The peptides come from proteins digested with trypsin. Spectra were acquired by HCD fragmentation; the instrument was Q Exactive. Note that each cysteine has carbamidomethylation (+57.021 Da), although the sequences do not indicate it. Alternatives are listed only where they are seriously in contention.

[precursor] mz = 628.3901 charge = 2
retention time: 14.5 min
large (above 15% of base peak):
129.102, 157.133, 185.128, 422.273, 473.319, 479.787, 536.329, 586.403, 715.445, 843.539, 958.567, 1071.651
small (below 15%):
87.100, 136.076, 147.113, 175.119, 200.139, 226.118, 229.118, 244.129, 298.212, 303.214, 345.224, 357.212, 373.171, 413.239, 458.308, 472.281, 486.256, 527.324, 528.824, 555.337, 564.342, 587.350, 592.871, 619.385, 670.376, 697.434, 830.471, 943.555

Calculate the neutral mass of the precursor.
1254.766 Da. Working: subtract the proton mass 1.00728 from the m/z, then multiply by 2.

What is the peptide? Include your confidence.
AILDKEIGLRK - 99%

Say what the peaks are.
157.133  a(2)
185.128  b(2)
715.445  y(6)
129.102  y(1)-H2O
536.329  y(9)^2+
1071.651  y(9)
958.567  y(8)
843.539  y(7)
586.403  y(5)
473.319  y(4)
422.273  y(7)^2+
479.787  y(8)^2+
244.129  int DK
592.871  y(10)^2+
147.113  y(1)
298.212  b(3)
670.376  b(6)
486.256  int LDKE
619.385  parent-H2O^2+
413.239  b(4)
555.337  b(10)^2+
697.434  y(6)-H2O
527.324  y(9)-H2O^2+
303.214  y(2)
229.118  int LD
357.212  int LDK
373.171  int DKE

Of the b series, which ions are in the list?
b2, b3, b4, b6 and b10.

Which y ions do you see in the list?
y1, y2, y4, y5, y6, y7, y8, y9 and y10.